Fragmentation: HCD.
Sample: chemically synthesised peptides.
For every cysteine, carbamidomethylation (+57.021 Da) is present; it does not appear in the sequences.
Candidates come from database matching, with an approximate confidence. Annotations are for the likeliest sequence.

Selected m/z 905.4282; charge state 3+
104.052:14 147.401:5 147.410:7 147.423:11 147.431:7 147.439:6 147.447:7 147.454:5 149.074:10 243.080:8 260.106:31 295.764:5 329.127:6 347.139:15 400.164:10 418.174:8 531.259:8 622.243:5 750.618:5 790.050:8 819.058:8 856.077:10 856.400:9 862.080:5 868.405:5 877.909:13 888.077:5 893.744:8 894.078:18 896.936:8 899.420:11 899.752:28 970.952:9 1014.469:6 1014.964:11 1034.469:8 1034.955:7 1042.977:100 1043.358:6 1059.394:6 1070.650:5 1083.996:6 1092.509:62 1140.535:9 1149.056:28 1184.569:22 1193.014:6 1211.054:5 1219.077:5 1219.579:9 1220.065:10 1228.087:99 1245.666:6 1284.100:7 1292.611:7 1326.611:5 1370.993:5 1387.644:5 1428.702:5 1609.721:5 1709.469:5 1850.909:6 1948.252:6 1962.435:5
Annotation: [(877.91, "y14(2+)"), (970.95, "y15(2+)"), (1014.47, "y16(2+)"), (1042.98, "y17(2+)"), (1092.51, "y18(2+)"), (1149.06, "y19(2+)"), (1184.57, "y20(2+)"), (790.05, "y20(3+)"), (1228.09, "y21(2+)"), (819.06, "y21(3+)"), (260.11, "b2"), (347.14, "b3"), (418.17, "b4"), (531.26, "b5"), (1211.05, "b21(2+)"), (1034.47, "y17-NH3(2+)"), (1084.00, "y18-NH3(2+)"), (1140.54, "y19-NH3(2+)"), (1219.08, "y21-H2O(2+)"), (1219.58, "y21-NH3(2+)"), (243.08, "b2-NH3"), (329.13, "b3-H2O"), (400.16, "b4-H2O"), (899.42, "p-H2O(3+)"), (899.75, "p-NH3(3+)"), (104.05, "immonium M"), (1014.96, "y16(2+) iso1")]
Potential peptides:
- MQSALVGSWHNNGFYGHYRSQFK (90%)
Precursor error: +0.7 ppm
Bond coverage: 9 of 22
Measured neutral mass: 2713.263 Da
Order not fixed by the main ion series: M1-Q2, H10-Q21, F22-K23